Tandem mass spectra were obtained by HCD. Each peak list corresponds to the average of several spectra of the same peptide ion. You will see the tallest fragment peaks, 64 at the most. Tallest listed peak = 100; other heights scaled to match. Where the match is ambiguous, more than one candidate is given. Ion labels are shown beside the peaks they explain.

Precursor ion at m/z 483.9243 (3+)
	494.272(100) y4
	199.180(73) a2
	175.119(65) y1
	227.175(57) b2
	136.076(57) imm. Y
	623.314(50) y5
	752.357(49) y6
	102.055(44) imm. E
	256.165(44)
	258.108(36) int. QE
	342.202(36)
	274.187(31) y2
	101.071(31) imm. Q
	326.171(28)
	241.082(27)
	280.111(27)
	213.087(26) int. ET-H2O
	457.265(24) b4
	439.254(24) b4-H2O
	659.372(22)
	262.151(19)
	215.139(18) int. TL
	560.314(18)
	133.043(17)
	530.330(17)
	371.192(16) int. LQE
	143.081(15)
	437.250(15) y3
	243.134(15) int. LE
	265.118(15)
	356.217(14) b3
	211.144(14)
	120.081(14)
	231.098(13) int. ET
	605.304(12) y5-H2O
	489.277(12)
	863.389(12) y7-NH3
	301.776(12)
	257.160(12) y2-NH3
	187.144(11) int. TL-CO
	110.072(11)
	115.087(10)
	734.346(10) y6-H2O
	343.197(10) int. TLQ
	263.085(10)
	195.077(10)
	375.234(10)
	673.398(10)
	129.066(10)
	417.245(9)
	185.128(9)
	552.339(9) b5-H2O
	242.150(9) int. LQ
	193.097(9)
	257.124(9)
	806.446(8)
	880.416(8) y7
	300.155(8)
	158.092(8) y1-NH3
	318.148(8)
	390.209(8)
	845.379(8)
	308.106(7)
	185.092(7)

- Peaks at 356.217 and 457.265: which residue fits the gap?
  Here the gap is 101.048, a match for threonine (T) with its residue mass of 101.048.

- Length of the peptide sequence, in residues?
  Residues: 12.

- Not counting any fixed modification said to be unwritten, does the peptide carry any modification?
  No, there is none to report.

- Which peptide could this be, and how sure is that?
  LLETLQEEGYVR
ID confidence: very strong